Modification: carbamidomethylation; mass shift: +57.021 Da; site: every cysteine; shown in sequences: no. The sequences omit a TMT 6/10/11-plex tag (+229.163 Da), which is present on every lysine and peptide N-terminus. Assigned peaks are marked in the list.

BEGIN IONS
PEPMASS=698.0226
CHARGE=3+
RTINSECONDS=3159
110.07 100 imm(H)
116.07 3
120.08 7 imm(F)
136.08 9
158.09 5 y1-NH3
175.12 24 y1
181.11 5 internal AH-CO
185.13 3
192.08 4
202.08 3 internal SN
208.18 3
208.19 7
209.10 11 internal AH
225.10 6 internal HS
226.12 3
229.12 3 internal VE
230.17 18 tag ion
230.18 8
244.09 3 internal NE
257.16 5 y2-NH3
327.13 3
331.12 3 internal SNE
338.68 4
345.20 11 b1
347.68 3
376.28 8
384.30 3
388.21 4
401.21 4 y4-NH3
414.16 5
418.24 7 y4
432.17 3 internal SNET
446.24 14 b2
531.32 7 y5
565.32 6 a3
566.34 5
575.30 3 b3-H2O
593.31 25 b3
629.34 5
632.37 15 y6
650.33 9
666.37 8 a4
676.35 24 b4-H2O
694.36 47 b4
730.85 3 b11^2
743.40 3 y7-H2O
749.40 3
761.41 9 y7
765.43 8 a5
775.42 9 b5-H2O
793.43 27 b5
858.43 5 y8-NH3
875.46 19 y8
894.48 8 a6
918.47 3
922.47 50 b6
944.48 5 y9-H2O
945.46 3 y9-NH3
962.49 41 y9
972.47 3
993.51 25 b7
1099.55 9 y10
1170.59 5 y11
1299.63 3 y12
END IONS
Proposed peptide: DTFTVEAHSNETIGSVR (confidence 0.99)
Modified residues: only the fixed ones
Formula: C86[13C]4H143N24[15N]O32
Monoisotopic mass: 2091.0436 Da
Matched intensity: 86%
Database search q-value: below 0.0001
Protein match: Ubiquitin carboxyl-terminal hydrolase 24 (USP24, Q9UPU5)
Position in protein: 971-987
Neutral mass: 2091.046 Da

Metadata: The specimen is from Homo sapiens. Sample conditions: run type: fraction series; material: cells; fraction: 2. Enzyme: trypsin. Fragment spectra were generated by HCD and measured on Q Exactive HF.